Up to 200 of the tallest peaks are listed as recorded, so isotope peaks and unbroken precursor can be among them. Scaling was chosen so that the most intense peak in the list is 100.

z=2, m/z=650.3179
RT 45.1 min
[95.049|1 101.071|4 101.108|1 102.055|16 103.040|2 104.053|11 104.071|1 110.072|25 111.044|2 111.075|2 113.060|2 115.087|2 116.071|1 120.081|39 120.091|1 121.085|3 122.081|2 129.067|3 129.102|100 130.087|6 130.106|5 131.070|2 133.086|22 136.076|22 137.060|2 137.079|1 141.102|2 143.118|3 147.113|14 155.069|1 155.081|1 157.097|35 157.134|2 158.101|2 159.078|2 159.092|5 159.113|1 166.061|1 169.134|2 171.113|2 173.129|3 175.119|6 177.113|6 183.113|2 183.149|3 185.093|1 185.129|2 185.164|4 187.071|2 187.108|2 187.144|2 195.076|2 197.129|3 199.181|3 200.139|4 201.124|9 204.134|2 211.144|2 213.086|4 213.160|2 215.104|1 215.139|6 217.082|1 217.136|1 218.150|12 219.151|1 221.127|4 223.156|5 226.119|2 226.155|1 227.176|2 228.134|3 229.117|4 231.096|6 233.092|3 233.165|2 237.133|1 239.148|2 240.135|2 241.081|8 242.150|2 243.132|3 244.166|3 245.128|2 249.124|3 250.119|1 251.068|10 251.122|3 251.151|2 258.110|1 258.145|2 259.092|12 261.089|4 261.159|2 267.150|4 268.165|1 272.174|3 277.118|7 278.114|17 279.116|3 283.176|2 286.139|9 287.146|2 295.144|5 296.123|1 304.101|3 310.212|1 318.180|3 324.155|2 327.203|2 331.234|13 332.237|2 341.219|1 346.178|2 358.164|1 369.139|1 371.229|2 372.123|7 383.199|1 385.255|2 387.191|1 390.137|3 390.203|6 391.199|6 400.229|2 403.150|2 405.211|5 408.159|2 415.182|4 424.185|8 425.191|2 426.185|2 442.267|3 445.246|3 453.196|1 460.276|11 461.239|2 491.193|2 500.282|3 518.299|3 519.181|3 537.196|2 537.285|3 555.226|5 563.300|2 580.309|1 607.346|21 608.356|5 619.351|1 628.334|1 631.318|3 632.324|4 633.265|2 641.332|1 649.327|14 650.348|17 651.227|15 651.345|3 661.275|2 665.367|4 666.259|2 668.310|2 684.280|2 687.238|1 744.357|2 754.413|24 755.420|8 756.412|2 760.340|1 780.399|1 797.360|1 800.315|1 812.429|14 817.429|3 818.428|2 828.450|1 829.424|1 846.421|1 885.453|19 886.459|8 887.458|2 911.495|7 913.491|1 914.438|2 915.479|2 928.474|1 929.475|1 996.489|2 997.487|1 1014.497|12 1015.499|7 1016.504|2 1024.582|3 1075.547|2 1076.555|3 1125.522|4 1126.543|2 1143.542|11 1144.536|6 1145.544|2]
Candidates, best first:
1. GVEEMFFELAK: confident, 99%
Modifications: none | Molecular formula: C60H90N12O18S | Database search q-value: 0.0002 | Neutral mass: 1298.621 Da | Order not shown by the fragments: G1-V2
Ion assignments: a2 (129.102); immonium F (120.081); b2 (157.097); y6 (754.413); y5 (607.346); y7 (885.453); immonium E (102.055); y1 (147.113); y3 (331.234); int. EE (259.092); y8 (1014.497); y2 (218.150); immonium M (104.053); y4 (460.276); y9 (1143.542); b3 (286.139); y2-NH3 (201.124); y7 iso1 (886.459); int. EE-H2O (241.081); y6 iso1 (755.420); int. FFE (424.185); int. FE (277.118); y8 iso1 (1015.499); y9 iso1 (1144.536); y1-NH3 (130.087); int. EE-CO (231.096); int. EL-CO (215.139); int. FEL (390.203); int. FF (295.144); int. EMFF (555.226); a2 iso1 (130.106); int. EM (261.089); y2-H2O (200.139); int. FF-CO (267.150); b4 (415.182); y9-H2O (1125.522); int. VE (229.117); y4-H2O (442.267); int. MF-CO (251.122); immonium F iso1 (121.085); int. EL (243.132); int. FE-CO (249.124); int. MF (279.116); y8-H2O (996.489); int. LA-CO (157.134); int. FFE iso1 (425.191); int. LA (185.129); int. MFF (426.185); int. FELA (461.239); y3 iso1 (332.237); y8 iso2 (1016.504); y9 iso2 (1145.544); a3 (258.145); int. EMF (408.159); y7 iso2 (887.458); b2 iso1 (158.101); y2 iso1 (219.151); int. VEE (358.164); a4 (387.191); immonium K (101.108); y8-H2O iso1 (997.487)

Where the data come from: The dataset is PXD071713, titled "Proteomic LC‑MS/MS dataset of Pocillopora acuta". The sample was obtained from Pocillopora acuta. The study asks which coral proteins change at the onset of metamorphosis, from swimming planula to the metamorphosis-committed settler (stage 4). Pools of larvae from distinct brooding Pocillopora acuta parent colonies were sampled at both stages to consider maternal carry-over effects. Sample details: material: whole larvae (pool of 10); time: stage 4 settler. The protease here was trypsin. Fragmentation was carried out by HCD, with Q Exactive HF as the instrument.